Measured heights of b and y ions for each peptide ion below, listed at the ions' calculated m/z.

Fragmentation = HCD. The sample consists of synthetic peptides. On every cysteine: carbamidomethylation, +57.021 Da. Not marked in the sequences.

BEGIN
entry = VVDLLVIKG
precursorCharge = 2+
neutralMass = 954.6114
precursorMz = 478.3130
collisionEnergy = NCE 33
199.144; 0.561 "b2"
204.134; 0.610 "y2"
314.171; 0.415 "b3"
317.218; 0.524 "y3"
416.287; 0.244 "y4"
427.255; 0.146 "b4"
529.371; 0.232 "y5"
540.339; 0.268 "b5"
642.455; 0.195 "y6"
757.482; 1.000 "y7"
856.550; 0.232 "y8"
END

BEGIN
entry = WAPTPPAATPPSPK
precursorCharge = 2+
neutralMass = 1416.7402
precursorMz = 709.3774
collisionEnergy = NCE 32
244.166; 0.050 "y2"
258.124; 0.070 "b2"
355.176; 0.020 "b3"
433.243; 0.100 "y9++"
481.769; 1.000 "y10++"
525.303; 0.170 "y5"
532.293; 0.020 "y11++"
580.819; 0.030 "y12++"
626.351; 0.040 "y6"
697.388; 0.030 "y7"
768.425; 0.040 "y8"
865.478; 0.160 "y9"
962.531; 0.310 "y10"
1063.578; 0.040 "y11"
1160.631; 0.090 "y12"
END

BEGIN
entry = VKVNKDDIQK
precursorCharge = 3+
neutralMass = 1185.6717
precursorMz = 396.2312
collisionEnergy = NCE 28
147.113; 0.220 "y1"
228.171; 0.120 "b2"
275.171; 0.110 "y2"
327.239; 0.030 "b3"
342.706; 0.040 "b6++"
373.706; 0.070 "y6++"
388.255; 0.160 "y3"
400.219; 0.070 "b7++"
430.727; 0.340 "y7++"
441.282; 0.010 "b4"
456.761; 0.020 "b8++"
480.261; 0.830 "y8++"
503.282; 0.160 "y4"
520.790; 0.010 "b9++"
544.309; 1.000 "y9++"
618.309; 0.300 "y5"
746.404; 0.240 "y6"
799.431; 0.050 "b7"
860.447; 0.260 "y7"
912.515; 0.030 "b8"
959.516; 0.110 "y8"
END

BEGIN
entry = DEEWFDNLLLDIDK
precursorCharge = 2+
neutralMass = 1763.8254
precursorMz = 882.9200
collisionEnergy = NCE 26
147.113; 0.033 "y1"
245.077; 0.561 "b2"
262.140; 0.253 "y2"
374.119; 0.780 "b3"
375.224; 0.143 "y3"
490.251; 0.439 "y4"
560.199; 0.231 "b4"
603.335; 0.352 "y5"
696.364; 0.088 "y11++"
707.267; 0.099 "b5"
716.419; 0.308 "y6"
829.503; 0.143 "y7"
943.546; 0.209 "y8"
1049.421; 0.143 "b8"
1058.573; 0.703 "y9"
1162.505; 0.033 "b9"
1205.641; 1.000 "y10"
1391.721; 0.297 "y11"
END

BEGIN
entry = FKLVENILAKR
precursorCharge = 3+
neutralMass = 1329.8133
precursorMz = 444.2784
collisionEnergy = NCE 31
175.119; 0.636 "y1"
187.629; 0.013 "y3++"
244.171; 0.117 "y4++"
276.171; 0.221 "b2"
300.713; 0.052 "y5++"
303.214; 0.143 "y2"
357.735; 0.091 "y6++"
366.208; 0.052 "b6++"
374.251; 0.792 "y3"
389.255; 0.117 "b3"
422.256; 0.273 "y7++"
471.790; 0.428 "y8++"
487.335; 1.000 "y4"
528.332; 0.857 "y9++"
592.380; 0.221 "y10++"
600.419; 0.143 "y5"
617.366; 0.065 "b5"
714.462; 0.182 "y6"
731.409; 0.208 "b6"
843.505; 0.468 "y7"
844.493; 0.273 "b7"
942.573; 0.065 "y8"
END

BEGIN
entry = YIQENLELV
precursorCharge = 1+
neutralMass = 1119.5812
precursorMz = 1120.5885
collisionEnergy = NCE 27
277.155; 0.060 "b2"
405.213; 0.320 "b3"
534.256; 0.310 "b4"
648.299; 0.510 "b5"
761.383; 0.930 "b6"
844.441; 0.190 "y7"
890.425; 1.000 "b7"
1003.509; 0.480 "b8"
END

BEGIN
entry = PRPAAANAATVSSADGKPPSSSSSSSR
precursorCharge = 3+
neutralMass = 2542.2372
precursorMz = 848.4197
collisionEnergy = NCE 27
254.161; 0.154 "b2"
489.728; 0.385 "y10++"
582.286; 0.154 "y12++"
690.847; 0.154 "b15++"
783.405; 0.692 "b17++"
978.449; 1.000 "y10"
1020.559; 0.077 "b11"
1145.549; 0.154 "y25++"
1380.687; 0.154 "b15"
1565.803; 0.077 "b17"
END

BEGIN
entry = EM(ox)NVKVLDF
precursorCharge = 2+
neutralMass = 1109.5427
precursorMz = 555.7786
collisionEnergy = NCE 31
166.086; 1.000 "y1"
277.085; 0.150 "b2"
281.113; 0.870 "y2"
391.128; 0.060 "b3"
490.197; 0.150 "b4"
621.361; 0.460 "y5"
717.360; 0.170 "b6"
720.429; 0.060 "y6"
830.444; 0.120 "b7"
834.472; 0.210 "y7"
945.471; 0.160 "b8"
END

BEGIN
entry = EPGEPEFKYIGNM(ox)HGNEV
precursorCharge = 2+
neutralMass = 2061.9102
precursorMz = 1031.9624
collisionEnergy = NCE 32
227.103; 1.000 "b2"
284.124; 0.456 "b3"
413.167; 0.323 "b4"
510.219; 0.074 "b5"
555.252; 0.662 "y5"
702.288; 0.132 "y6"
712.835; 0.074 "y12++"
825.883; 0.485 "y14++"
873.352; 0.515 "y8"
908.902; 0.059 "b16++"
918.915; 0.074 "y16++"
967.441; 0.147 "y17++"
973.423; 0.103 "b17++"
986.436; 0.294 "y9"
1149.499; 0.338 "y10"
1190.573; 0.074 "b10"
1277.594; 0.177 "y11"
1424.663; 0.147 "y12"
1650.758; 0.221 "y14"
END

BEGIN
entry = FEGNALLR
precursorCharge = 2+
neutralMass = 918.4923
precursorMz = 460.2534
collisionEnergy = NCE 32
175.119; 0.320 "y1"
277.118; 0.160 "b2"
288.203; 0.110 "y2"
334.140; 0.040 "b3"
401.287; 0.120 "y3"
472.324; 0.120 "y4"
586.367; 0.070 "y5"
643.389; 1.000 "y6"
772.431; 0.400 "y7"
END

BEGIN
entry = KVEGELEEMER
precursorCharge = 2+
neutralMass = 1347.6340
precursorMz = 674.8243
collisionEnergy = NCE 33
175.119; 0.415 "y1"
228.171; 0.154 "b2"
304.162; 0.046 "y2"
357.213; 0.077 "b3"
435.202; 0.154 "y3"
543.277; 0.031 "b5"
564.245; 0.185 "y4"
656.361; 0.031 "b6"
693.287; 0.185 "y5"
806.371; 0.292 "y6"
914.447; 0.015 "b8"
935.414; 0.092 "y7"
992.435; 0.539 "y8"
1121.478; 1.000 "y9"
1174.530; 0.015 "b10"
1220.546; 0.462 "y10"
END

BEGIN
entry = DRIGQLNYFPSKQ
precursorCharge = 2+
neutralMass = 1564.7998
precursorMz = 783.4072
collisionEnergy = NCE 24
147.076; 0.200 "y1"
272.135; 0.040 "b2"
275.171; 0.230 "y2"
362.203; 0.040 "y3"
385.219; 0.020 "b3"
399.217; 0.010 "b7++"
442.241; 0.040 "b4"
459.256; 0.970 "y4"
480.749; 0.070 "b8++"
554.283; 0.040 "b9++"
570.299; 0.060 "b5"
602.809; 0.050 "b10++"
606.325; 0.190 "y5"
646.325; 0.020 "b11++"
683.383; 0.080 "b6"
710.373; 0.160 "b12++"
725.894; 0.400 "y12++"
769.388; 0.060 "y6"
797.426; 0.120 "b7"
883.431; 0.030 "y7"
960.490; 0.240 "b8"
996.515; 0.020 "y8"
1107.558; 1.000 "b9"
1204.611; 0.010 "b10"
1291.643; 0.130 "b11"
1294.679; 0.010 "y11"
1419.738; 0.070 "b12"
END

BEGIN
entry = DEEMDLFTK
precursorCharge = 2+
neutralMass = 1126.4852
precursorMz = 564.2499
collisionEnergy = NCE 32
147.113; 0.240 "y1"
245.077; 1.000 "b2"
248.160; 0.490 "y2"
374.119; 0.240 "b3"
377.694; 0.020 "y6++"
395.229; 0.490 "y3"
505.160; 0.020 "b4"
508.313; 0.340 "y4"
620.187; 0.010 "b5"
623.340; 0.490 "y5"
754.380; 0.690 "y6"
883.423; 0.840 "y7"
1012.466; 0.010 "y8"
END

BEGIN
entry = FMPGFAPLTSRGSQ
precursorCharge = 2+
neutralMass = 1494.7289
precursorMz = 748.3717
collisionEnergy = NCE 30
147.076; 0.140 "y1"
279.116; 0.060 "b2"
423.227; 0.090 "y8++"
433.190; 0.010 "b4"
447.231; 0.020 "y4"
458.746; 0.020 "y9++"
534.263; 0.050 "y5"
609.317; 0.900 "y12++"
635.311; 0.080 "y6"
651.296; 0.020 "b6"
674.838; 0.040 "y13++"
675.337; 0.020 "b13++"
748.395; 0.400 "y7"
845.448; 1.000 "y8"
916.485; 0.260 "y9"
1063.553; 0.090 "y10"
1120.575; 0.130 "y11"
1217.627; 0.300 "y12"
1348.668; 0.020 "y13"
1349.667; 0.010 "b13"
END